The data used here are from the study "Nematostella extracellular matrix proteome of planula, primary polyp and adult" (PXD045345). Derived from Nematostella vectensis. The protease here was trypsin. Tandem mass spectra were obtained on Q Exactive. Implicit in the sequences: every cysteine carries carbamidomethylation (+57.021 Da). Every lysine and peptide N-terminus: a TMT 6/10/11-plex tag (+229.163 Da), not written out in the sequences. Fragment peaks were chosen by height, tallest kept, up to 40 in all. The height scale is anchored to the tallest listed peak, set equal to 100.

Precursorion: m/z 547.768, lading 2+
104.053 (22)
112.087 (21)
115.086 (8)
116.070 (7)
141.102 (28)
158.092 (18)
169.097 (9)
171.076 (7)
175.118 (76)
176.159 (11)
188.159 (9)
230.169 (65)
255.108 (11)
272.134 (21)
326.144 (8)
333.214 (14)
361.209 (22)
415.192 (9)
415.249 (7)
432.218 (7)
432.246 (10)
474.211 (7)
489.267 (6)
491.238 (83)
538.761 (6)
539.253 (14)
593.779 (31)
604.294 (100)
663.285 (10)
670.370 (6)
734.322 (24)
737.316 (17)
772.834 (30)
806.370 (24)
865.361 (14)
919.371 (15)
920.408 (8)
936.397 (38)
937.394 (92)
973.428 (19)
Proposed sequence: MAGDMANR [firm]
Calculated monoisotopic mass: 1093.5211 Da; Bonds covered: 6 of 7; From protein: Peptidase M24 domain-containing protein (NEMVEDRAFT_v1g171629, A7SKM1); Stretches of unproven order: M5-A6
Assignments:
m/z 175.118: y1
m/z 491.238: y4
m/z 663.285: y6
m/z 734.322: y7
m/z 361.209: b1
m/z 432.246: b2
m/z 489.267: b3
m/z 604.294: b4
m/z 806.370: b6
m/z 920.408: b7
m/z 158.092: y1-NH3
m/z 272.134: y2-NH3
m/z 474.211: y4-NH3
m/z 333.214: a1
m/z 538.761: precursor-H2O^2
m/z 539.253: precursor-NH3^2
m/z 104.053: Imm-M
m/z 112.087: Imm-R-NH3
m/z 230.169: tag ion